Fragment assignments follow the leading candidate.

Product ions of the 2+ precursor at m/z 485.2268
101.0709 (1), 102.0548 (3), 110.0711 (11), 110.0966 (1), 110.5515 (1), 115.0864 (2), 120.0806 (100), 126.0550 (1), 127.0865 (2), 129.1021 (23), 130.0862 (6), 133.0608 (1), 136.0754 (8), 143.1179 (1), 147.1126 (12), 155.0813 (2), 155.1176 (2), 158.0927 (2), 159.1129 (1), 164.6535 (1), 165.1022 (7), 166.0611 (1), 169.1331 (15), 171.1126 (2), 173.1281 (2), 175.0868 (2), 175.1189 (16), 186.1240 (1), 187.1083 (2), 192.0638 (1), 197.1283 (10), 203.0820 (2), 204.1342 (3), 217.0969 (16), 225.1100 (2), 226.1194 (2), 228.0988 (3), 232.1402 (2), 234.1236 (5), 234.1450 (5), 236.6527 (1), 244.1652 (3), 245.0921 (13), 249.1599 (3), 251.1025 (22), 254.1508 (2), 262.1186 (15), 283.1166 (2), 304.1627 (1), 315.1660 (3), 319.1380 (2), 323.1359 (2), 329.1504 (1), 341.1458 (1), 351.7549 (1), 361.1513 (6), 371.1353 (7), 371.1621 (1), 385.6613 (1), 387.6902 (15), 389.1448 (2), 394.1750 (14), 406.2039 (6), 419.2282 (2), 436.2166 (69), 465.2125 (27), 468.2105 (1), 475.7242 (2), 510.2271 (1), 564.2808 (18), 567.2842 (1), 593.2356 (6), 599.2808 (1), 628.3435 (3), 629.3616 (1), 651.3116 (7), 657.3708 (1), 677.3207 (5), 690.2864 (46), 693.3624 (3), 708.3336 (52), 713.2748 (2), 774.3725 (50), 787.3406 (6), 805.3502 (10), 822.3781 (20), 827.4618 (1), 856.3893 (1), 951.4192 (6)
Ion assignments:
| m/z | ion |
|---|---|
| 147.1126 | y1 |
| 234.1450 | y2 |
| 394.1750 | y3 |
| 465.2125 | y4 |
| 564.2808 | y5 |
| 651.3116 | y6 |
| 708.3336 | y7 |
| 822.3781 | y8 |
| 262.1186 | b2 |
| 319.1380 | b3 |
| 129.1021 | y1-H2O |
| 130.0862 | y1-NH3 |
| 805.3502 | y8-NH3 |
| 245.0921 | b2-NH3 |
| 389.1448 | b4-NH3 |
| 234.1236 | a2 |
| 143.1179 | internal VA-CO |
| 159.1129 | internal SV-CO |
| 171.1126 | internal VA |
| 187.1083 | internal SV |
| 315.1660 | internal GSVA |
| 120.0806 | Imm-F |
Possible sequences:
* FNGSVAC[Carbamidomethyl]SK (confident, 99%)
Modified residues: carbamidomethylation on C7
Calculated monoisotopic mass: 968.4386 Da
Share of listed intensity explained: 45%
Cleavages seen: 8 of 8
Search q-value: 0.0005

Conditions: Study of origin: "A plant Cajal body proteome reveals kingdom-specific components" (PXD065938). The sample comes from Nicotiana benthamiana. The peptides result from digestion with trypsin. Charge deconvolution was applied to those fragments whose charge was readable.